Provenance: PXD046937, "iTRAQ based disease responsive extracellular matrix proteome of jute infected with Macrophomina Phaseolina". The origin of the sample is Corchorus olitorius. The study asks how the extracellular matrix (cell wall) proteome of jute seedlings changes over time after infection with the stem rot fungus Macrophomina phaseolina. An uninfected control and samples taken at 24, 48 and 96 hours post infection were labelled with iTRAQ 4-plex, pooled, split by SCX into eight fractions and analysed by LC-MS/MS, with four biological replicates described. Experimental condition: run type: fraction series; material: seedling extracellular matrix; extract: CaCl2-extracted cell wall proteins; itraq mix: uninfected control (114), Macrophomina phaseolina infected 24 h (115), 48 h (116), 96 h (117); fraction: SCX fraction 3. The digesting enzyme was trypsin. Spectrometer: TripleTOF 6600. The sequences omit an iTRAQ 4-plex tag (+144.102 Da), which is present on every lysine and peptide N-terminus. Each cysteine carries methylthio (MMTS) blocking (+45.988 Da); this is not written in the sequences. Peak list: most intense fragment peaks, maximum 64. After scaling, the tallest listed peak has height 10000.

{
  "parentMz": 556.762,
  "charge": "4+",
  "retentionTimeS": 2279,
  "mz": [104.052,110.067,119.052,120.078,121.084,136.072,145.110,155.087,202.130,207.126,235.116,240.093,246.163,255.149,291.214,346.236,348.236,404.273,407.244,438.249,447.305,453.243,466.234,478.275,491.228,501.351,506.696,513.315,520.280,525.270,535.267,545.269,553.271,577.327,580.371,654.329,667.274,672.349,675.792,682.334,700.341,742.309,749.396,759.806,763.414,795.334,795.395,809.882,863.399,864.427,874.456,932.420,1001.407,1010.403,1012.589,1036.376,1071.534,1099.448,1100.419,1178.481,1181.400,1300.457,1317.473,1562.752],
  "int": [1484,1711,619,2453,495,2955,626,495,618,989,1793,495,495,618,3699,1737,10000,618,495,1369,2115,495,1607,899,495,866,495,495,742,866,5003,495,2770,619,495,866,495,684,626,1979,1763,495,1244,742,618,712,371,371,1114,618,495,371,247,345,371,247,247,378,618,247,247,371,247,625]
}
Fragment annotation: Imm-M at 104.052, intact tag at 145.110, b1 at 202.130, PH internal at 235.116, y1 at 291.214, y2 at 348.236, a3 at 438.249, y3 at 447.305, b3 at 466.234, b4-H2O at 535.267, b4 at 553.271, b10^2 at 667.274, a5 at 672.349, b5-H2O at 682.334, b5 at 700.341, b12^2 at 759.806, y7 at 763.414, b13^2 at 795.334, b6 at 863.399, y8-NH3 at 874.456, b8 at 1099.448, b9-H2O at 1178.481
Proposed sequence: GTYSFYCSPHQGAGMVGK
Estimated confidence: 0.99
Elemental formula: C92[13C]6H146N24[15N]2O27S3; Monoisotopic mass: 2223.0155 Da; Intensity explained: 58%; Bond coverage: 13 of 17; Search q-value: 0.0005; From protein: Plastocyanin (COLO4_26078, A0A1R3HZ20); Location: 146-163; Measured neutral mass: 2223.019 Da; Residues the ladder does not order: T2-Y3, C7-S8, P9-H10, G14-M15